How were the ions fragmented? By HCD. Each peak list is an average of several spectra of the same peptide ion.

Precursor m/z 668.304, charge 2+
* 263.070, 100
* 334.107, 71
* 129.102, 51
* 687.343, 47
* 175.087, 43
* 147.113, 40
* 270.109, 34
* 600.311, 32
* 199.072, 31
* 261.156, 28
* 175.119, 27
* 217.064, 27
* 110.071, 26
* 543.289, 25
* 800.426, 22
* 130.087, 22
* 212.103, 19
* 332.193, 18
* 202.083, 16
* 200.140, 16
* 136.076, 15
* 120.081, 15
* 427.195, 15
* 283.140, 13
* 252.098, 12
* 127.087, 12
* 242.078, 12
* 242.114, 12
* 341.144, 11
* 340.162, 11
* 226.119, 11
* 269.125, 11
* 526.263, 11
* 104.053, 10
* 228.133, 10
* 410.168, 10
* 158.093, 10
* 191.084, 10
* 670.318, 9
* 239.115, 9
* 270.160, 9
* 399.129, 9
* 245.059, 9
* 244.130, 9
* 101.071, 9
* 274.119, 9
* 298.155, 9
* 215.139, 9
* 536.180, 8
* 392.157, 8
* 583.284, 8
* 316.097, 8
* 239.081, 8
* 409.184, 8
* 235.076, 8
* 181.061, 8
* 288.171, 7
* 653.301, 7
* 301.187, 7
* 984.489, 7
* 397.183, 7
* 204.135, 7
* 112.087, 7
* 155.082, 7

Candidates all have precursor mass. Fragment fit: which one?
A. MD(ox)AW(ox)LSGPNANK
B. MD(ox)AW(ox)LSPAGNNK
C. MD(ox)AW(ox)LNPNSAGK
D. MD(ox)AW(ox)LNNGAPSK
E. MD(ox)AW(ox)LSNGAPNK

A, i.e. MD(ox)AW(ox)LSGPNANK. Ion types: b and y; matched: 10 for A, 8 for B, 7 for C, 6 for D and 8 for E.

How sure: firm
Peaks accounted for: b2 (263.070), b3 (334.107), y1-H2O (129.102), y7 (687.343), y1 (147.113), y6 (600.311), y2 (261.156), y5 (543.289), y8 (800.426), y1-NH3 (130.087), int PN (212.103), y3 (332.193), int PNA (283.140), int GP-CO (127.087), int SGP (242.114), int GPNA (340.162), int GPN (269.125), y5-NH3 (526.263), immonium M (104.053), y7-NH3 (670.318), b2-H2O (245.059), y2-NH3 (244.130), int AW(ox) (274.119), b4 (536.180), y6-NH3 (583.284), b3-H2O (316.097), a2 (235.076), y9-H2O (984.489), int PNAN (397.183), int GP (155.082)